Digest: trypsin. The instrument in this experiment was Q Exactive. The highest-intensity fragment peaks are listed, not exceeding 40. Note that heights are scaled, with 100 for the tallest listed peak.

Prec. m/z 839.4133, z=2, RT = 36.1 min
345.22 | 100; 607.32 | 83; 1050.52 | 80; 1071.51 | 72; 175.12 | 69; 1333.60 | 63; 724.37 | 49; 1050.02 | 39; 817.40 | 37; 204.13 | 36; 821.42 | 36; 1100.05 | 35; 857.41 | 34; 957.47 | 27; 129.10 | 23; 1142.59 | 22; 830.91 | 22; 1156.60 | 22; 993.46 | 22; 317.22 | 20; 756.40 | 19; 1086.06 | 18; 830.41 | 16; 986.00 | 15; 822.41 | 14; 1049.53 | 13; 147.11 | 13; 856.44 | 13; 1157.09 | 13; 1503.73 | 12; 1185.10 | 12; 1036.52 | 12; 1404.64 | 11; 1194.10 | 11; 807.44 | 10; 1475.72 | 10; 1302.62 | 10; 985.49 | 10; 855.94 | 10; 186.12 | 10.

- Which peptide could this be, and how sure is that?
  TEQGLRGDVDFDAVR 99%

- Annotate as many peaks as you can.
  y1 (175.12), y3 (345.22), y5 (607.32), y13^2+ (724.37), y7 (821.42), precursor-H2O^2+ (830.41), precursor-NH3^2+ (830.91), b8 (857.41), y9 (993.46), b10 (1071.51), b12 (1333.60), b13 (1404.64)

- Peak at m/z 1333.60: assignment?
  The m/z 1333.60 peak is b12, meaning the first 12 residues (TEQGLRGDVDFD), charge 1+.